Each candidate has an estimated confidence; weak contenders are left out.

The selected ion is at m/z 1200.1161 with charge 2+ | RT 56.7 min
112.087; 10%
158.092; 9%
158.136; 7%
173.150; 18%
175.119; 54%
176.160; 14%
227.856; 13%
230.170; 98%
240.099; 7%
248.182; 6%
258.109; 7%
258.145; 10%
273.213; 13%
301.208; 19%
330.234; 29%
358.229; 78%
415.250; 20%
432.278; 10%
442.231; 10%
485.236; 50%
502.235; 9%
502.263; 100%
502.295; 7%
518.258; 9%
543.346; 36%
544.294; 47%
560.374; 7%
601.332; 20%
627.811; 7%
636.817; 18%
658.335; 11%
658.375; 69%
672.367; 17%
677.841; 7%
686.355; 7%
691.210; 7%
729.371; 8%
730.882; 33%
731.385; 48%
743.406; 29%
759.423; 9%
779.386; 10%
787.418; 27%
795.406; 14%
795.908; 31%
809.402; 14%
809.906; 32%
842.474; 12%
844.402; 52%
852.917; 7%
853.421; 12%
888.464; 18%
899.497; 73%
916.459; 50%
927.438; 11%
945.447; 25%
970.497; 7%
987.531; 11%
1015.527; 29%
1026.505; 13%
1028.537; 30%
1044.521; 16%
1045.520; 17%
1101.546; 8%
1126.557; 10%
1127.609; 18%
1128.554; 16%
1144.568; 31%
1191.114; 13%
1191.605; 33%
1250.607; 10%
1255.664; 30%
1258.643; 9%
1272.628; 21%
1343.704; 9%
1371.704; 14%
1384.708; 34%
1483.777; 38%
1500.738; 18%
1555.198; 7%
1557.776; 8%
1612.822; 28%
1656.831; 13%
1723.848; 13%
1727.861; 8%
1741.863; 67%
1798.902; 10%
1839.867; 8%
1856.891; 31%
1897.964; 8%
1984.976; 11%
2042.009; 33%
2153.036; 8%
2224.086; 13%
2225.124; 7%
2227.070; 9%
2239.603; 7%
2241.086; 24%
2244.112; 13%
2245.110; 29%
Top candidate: QGK[+229.1629]DEEVEQVEGVAAVPTER - medium, 65% or GQK[+229.1629]DEEVEQVEGVAAVPTER - very low, 30%
The peaks leave doubt about the order of one residue pair.
Neutral mass: 2398.218 Da
Fragment ions for the first candidate:
175.119 y1
502.263 y4
601.332 y5
672.367 y6
743.406 y7
842.474 y8
899.497 y9
1028.537 y10
1127.609 y11
1255.664 y12
1384.708 y13
1483.777 y14
1612.822 y15
1741.863 y16
1856.891 y17
543.346 b3
658.375 b4
787.418 b5
916.459 b6
1015.527 b7
1144.568 b8
1272.628 b9
1371.704 b10
686.355 b10 2+
1500.738 b11
1557.776 b12
779.386 b12 2+
1656.831 b13
1727.861 b14
1798.902 b15
1897.964 b16
2225.124 b19
485.236 y4-NH3
1723.848 y16-H2O
1839.867 y17-NH3
1126.557 b8-H2O
677.841 b10-NH3 2+
158.092 a2
759.423 a5
888.464 a6
987.531 a7
1343.704 a10
1191.114 prec-H2O 2+
1191.605 prec-NH3 2+
240.099 internal EQ-H2O
258.109 internal EQ
112.087 immonium R-NH3
230.170 cleaved tag

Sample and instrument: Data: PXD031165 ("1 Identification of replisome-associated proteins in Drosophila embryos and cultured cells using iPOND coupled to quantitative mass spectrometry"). In terms of species, the sample is from Drosophila melanogaster. Experimental condition: extract: iPOND streptavidin pull-down of EdU-labelled nascent chromatin; multiplexed conditions: EdU pulse and thymidine chase replicates. Digestion enzyme: trypsin. Precursor fragmentation: HCD.